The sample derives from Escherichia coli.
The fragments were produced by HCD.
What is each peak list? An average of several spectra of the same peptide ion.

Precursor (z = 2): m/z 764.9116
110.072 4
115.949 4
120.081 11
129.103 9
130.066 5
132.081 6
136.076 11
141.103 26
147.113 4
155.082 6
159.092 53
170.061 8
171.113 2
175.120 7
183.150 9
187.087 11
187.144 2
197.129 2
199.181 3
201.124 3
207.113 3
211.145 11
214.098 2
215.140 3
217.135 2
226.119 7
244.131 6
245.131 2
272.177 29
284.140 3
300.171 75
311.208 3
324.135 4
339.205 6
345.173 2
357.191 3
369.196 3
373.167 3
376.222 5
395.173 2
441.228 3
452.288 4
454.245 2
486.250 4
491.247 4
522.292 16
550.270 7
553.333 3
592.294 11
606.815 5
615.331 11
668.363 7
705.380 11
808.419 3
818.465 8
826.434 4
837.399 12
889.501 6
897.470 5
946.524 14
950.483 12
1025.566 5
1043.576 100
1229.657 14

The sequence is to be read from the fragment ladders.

Precursor record: m/z 764.9116 | charge 2+ | neutral mass 1527.809 Da.

Series: y; read from: C-terminus; start: water plus a proton (19.018):
y1 147.113: +128.095 = K
y ion 376.222: +229.109 = maybe Q + T; order not shown
y ion 491.247: +115.025 = D
y ion 592.294: +101.047 = T
y ion 705.380: +113.086 = L/I
y ion 818.465: +113.085 = L/I
y ion 889.501: +71.036 = A
y ion 946.524: +57.023 = G
y ion 1043.576: +97.052 = P
y ion 1229.657: +186.081 = W
Delta mass, final y ion to intact peptide (MH+): 299.16 = maybe L/I + W; order not shown

b ladder as read from the N-terminus, with a proton (1.007) as the base:
b2 300.171: +299.164 = maybe L/I + W; order not shown
b3 486.250: +186.079 = W

The steps fix [299.164 Da]WPGALLTD[229.109 Da]K, where a mass stands for residues that they leave open. L is written for L/I.

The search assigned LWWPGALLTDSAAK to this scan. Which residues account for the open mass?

Gap 299.164 -> LW (299.163)
Gap 229.109 -> SAA (229.106)
The whole peptide comes to 1527.809 Da, against 1527.809 measured.

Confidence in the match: 0.99
Labelled peaks: 147.113 is y1, 376.222 is y4, 491.247 is y5, 592.294 is y6, 705.380 is y7, 818.465 is y8, 889.501 is y9, 946.524 is y10, 1043.576 is y11, 522.292 is y11^2+, 1229.657 is y12, 615.331 is y12^2+, 300.171 is b2, 486.250 is b3, 129.103 is y1-H2O, 201.124 is y2-NH3, 1025.566 is y11-H2O, 606.815 is y12-NH3^2+, 272.177 is a2, 155.082 is internal PG, 187.144 is internal LT-CO, 197.129 is internal LT-H2O, 215.140 is internal LT, 226.119 is internal PGA, 284.140 is internal WP, 339.205 is internal PGAL, 345.173 is internal WW-CO, 373.167 is internal WW, 452.288 is internal PGALL, 553.333 is internal PGALLT, 159.092 is immonium W